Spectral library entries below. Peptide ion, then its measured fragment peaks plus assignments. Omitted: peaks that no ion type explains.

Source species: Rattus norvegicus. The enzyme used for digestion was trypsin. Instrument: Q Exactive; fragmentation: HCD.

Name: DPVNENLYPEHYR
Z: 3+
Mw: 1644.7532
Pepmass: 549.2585
peaks:
  - [175.119, 105, "y1"]
  - [185.092, 104, "a2"]
  - [213.086, 81, "b2"]
  - [226.082, 39, "NE-H2O internal"]
  - [244.092, 100, "NE internal"]
  - [294.144, 46, "b3-H2O"]
  - [312.155, 45, "b3"]
  - [338.181, 50, "y2"]
  - [351.171, 181, "y5++"]
  - [358.134, 52, "NEN internal"]
  - [440.212, 37, "PVNE internal"]
  - [471.221, 51, "NENL internal"]
  - [475.242, 173, "y3"]
  - [555.239, 57, "b5"]
  - [604.282, 121, "y4"]
  - [652.257, 41, "b6-NH3"]
  - [667.338, 45, "PVNENL internal"]
  - [669.283, 107, "b6"]
  - [684.306, 48, "y5-NH3"]
  - [701.335, 1000, "y5"]
  - [765.342, 46, "b7-NH3"]
  - [782.364, 94, "b7"]
  - [864.397, 174, "y6"]
  - [1091.522, 41, "y8"]
Certainty: secure

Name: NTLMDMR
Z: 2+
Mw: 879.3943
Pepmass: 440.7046
peaks:
  - [158.092, 40, "y1-NH3"]
  - [175.119, 195, "y1"]
  - [188.102, 163, "a2"]
  - [198.087, 82, "b2-H2O"]
  - [216.097, 117, "b2"]
  - [288.148, 198, "y2-H2O"]
  - [289.133, 47, "y2-NH3"]
  - [306.158, 1000, "y2"]
  - [311.170, 53, "b3-H2O"]
  - [421.185, 163, "y3"]
  - [552.224, 381, "y4"]
  - [665.309, 374, "y5"]
Certainty: secure

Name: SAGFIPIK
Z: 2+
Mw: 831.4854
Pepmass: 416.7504
peaks:
  - [147.113, 178, "y1"]
  - [159.076, 288, "b2"]
  - [177.102, 49, "GF-CO internal"]
  - [183.149, 214, "IP-CO internal"]
  - [198.087, 10, "b3-H2O"]
  - [205.097, 59, "GF internal"]
  - [211.144, 165, "IP internal"]
  - [216.098, 67, "b3"]
  - [260.197, 81, "y2"]
  - [276.133, 35, "AGF internal"]
  - [318.181, 47, "GFI internal"]
  - [335.172, 51, "a4"]
  - [339.239, 42, "y3-H2O"]
  - [357.249, 1000, "y3"]
  - [363.166, 15, "b4"]
  - [470.333, 143, "y4"]
  - [617.402, 58, "y5"]
  - [674.422, 500, "y6"]
Certainty: secure

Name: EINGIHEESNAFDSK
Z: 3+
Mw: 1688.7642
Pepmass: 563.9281
peaks:
  - [147.112, 296, "y1"]
  - [172.071, 172, "NG internal"]
  - [215.138, 831, "a2"]
  - [216.132, 159, "y2-H2O"]
  - [225.122, 200, "b2-H2O"]
  - [234.144, 1000, "y2"]
  - [267.108, 188, "HE internal"]
  - [339.167, 201, "b3-H2O"]
  - [349.170, 483, "y3"]
  - [396.191, 143, "b4-H2O"]
  - [422.213, 123, "NGIH internal"]
  - [496.239, 400, "y4"]
  - [567.274, 413, "y5"]
  - [573.741, 118, "y10-NH3++"]
  - [582.249, 586, "y10++"]
  - [667.300, 191, "y12++"]
  - [681.314, 192, "y6"]
  - [715.809, 174, "y13-NH3++"]
  - [716.312, 197, "y13-NH3++ 13C"]
  - [724.325, 378, "y13++"]
  - [768.349, 204, "y7"]
  - [897.388, 239, "y8"]
  - [1026.434, 305, "y9"]
  - [1163.483, 244, "y10"]
Certainty: secure

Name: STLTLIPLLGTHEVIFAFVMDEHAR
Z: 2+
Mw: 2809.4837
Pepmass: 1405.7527
peaks:
  - [215.138, 93, "TL internal"]
  - [284.160, 143, "b3-H2O"]
  - [383.214, 118, "y3"]
  - [385.207, 445, "b4-H2O"]
  - [403.218, 297, "b4"]
  - [488.307, 109, "a5"]
  - [498.291, 598, "b5-H2O"]
  - [512.257, 347, "y4"]
  - [516.302, 253, "b5"]
  - [611.376, 112, "b6-H2O"]
  - [629.387, 83, "b6"]
  - [758.323, 85, "y6"]
  - [857.391, 108, "y7"]
  - [1004.456, 105, "y8"]
  - [1075.493, 120, "y9"]
  - [1082.550, 65, "y19-H2O++"]
  - [1091.558, 398, "y19++"]
  - [1222.563, 228, "y10"]
  - [1335.654, 180, "y11"]
  - [1397.240, 78, "parent-NH3++"]
  - [1434.712, 164, "y12"]
  - [1563.754, 134, "y13"]
  - [1700.819, 157, "y14"]
  - [1801.865, 85, "y15"]
  - [1858.890, 334, "y16"]
  - [2165.090, 86, "y19-NH3"]
  - [2182.108, 1000, "y19"]
Certainty: secure

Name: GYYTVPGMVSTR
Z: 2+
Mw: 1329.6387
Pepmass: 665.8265
peaks:
  - [175.119, 63, "y1"]
  - [193.097, 94, "a2"]
  - [201.123, 22, "TV internal"]
  - [221.091, 66, "b2"]
  - [247.107, 94, "YT-H2O internal"]
  - [265.116, 35, "YT internal"]
  - [286.121, 35, "PGM internal"]
  - [346.174, 24, "y3-NH3"]
  - [374.194, 36, "y7++"]
  - [384.153, 39, "b3"]
  - [385.189, 21, "VPGM internal"]
  - [467.191, 178, "b4-H2O"]
  - [485.202, 47, "b4"]
  - [566.262, 38, "b5-H2O"]
  - [650.325, 37, "y6"]
  - [730.354, 52, "y7-NH3"]
  - [747.380, 1000, "y7"]
  - [846.448, 82, "y8"]
  - [947.496, 111, "y9"]
  - [1110.556, 38, "y10"]
Certainty: secure